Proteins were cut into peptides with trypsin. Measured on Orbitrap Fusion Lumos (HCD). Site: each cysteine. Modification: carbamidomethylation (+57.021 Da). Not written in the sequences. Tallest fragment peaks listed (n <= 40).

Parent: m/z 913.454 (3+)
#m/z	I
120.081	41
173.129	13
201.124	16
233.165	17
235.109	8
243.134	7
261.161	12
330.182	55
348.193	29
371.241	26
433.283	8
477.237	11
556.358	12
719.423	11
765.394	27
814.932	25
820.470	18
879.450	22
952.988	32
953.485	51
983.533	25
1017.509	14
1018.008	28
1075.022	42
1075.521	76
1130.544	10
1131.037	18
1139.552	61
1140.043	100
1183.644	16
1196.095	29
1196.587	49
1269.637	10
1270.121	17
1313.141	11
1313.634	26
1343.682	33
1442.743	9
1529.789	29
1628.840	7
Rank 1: ISFLEDEFEVSVCSLYTYGKPVR [0.99]
PTMs: only the fixed ones
Calculated mass: 2737.3309 Da
Share of listed intensity explained: 87%
Backbone bonds with an ion: 18 of 22
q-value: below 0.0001
What each peak is:
  371.241 y3
  556.358 y5
  719.423 y6
  820.470 y7
  983.533 y8
  1183.644 y10
  1343.682 y11
  1442.743 y12
  1529.789 y13
  765.394 y13++
  1628.840 y14
  814.932 y14++
  879.450 y15++
  952.988 y16++
  1017.509 y17++
  1075.022 y18++
  1139.552 y19++
  1196.095 y20++
  1313.141 y22++
  201.124 b2
  348.193 b3
  1130.544 y19-H2O++
  1131.037 y19-NH3++
  330.182 b3-H2O
  173.129 a2
  233.165 int FL-CO
  235.109 int SF
  243.134 int LE
  261.161 int FL
  477.237 int SFLE
  120.081 imm F
  953.485 y16++ iso1
  1018.008 y17++ iso1
  1075.521 y18++ iso1
  1196.587 y20++ iso1
  1313.634 y22++ iso1